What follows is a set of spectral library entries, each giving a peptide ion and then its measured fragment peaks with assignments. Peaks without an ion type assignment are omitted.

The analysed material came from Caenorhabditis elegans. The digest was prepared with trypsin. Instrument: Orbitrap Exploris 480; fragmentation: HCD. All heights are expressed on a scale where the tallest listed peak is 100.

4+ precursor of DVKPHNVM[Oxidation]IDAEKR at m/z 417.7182
x=175.118 y=28 <y1>
x=187.106 y=100 <a2>
x=215.101 y=13 <b2>
x=235.117 y=12 <int. PH>
x=252.149 y=48 <y4^2>
x=289.158 y=20 <b5^2>
x=303.212 y=35 <y2>
x=346.178 y=18 <b6^2>
x=395.711 y=15 <b7^2>
x=401.718 y=15 <parent-64^4>
x=401.968 y=15 <parent-64^4 13C>
x=432.257 y=20 <y3>
x=442.557 y=22 <y11^3>
x=469.228 y=17 <b8^2>
x=485.254 y=27 <y12^3>
x=503.289 y=36 <y4>
x=618.316 y=38 <y5>
x=731.399 y=19 <y6>
Confidence: secure, 99%

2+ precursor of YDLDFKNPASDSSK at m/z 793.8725
x=129.102 y=56 <y1-18>
x=136.075 y=31 <imm. Y>
x=147.112 y=32 <y1>
x=251.101 y=22 <a2>
x=279.097 y=41 <b2>
x=321.178 y=37 <y3>
x=507.206 y=46 <b4>
x=523.233 y=33 <y5>
x=540.770 y=18 <y10^2>
x=654.820 y=59 <y12^2>
x=691.321 y=100 <y7>
x=712.343 y=37 <y13^2>
x=784.862 y=27 <parent-18^2>
x=785.361 y=29 <parent-17^2>
x=805.361 y=89 <y8>
x=879.376 y=19 <b7-17>
x=896.416 y=44 <b7>
x=933.464 y=51 <y9>
x=1080.535 y=37 <y10>
x=1195.572 y=36 <y11>
Confidence: secure, 99%